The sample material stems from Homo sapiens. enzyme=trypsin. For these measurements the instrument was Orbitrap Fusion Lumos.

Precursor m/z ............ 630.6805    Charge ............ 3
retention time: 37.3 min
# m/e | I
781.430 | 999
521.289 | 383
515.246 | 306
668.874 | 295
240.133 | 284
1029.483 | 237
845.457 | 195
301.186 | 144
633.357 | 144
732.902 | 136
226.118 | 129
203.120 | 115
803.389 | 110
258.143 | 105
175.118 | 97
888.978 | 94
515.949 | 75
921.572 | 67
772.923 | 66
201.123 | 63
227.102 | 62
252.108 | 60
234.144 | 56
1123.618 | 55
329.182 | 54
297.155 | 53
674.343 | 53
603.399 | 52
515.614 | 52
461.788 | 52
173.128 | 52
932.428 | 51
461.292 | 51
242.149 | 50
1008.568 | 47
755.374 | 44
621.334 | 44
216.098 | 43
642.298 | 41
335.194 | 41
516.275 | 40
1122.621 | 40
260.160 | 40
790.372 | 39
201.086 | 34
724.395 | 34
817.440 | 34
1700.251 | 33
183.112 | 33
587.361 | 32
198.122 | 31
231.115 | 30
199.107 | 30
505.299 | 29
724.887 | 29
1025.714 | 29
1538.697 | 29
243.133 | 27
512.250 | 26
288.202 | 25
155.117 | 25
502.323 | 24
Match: LSGAPQASAADVVVVHGRR
P(correct): 99%
Formula: C80H136N28O25 | Calculated mass: 1889.0231 Da | Matched intensity: 55% | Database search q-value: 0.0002 | Measured neutral mass: 1889.020 Da | Peptide ends: one end was not made by the enzyme | Stretches of unproven order: S8-D11, V12-R18
Peak annotations:
ion	m/z
a2	173.128
y1	175.118
b2-H2O	183.112
int. PQ-CO	198.122
b2	201.123
int. SGA	216.098
int. PQ	226.118
b3-H2O	240.133
b3	258.143
int. APQ	297.155
a4	301.186
b4	329.182
y8++	461.292
y12++	633.357
y13++	668.874
y14-NH3++	724.395
y14++	732.902
y15-NH3++	772.923
y15++	781.430
y17++	845.457
y18++	888.978
y8	921.572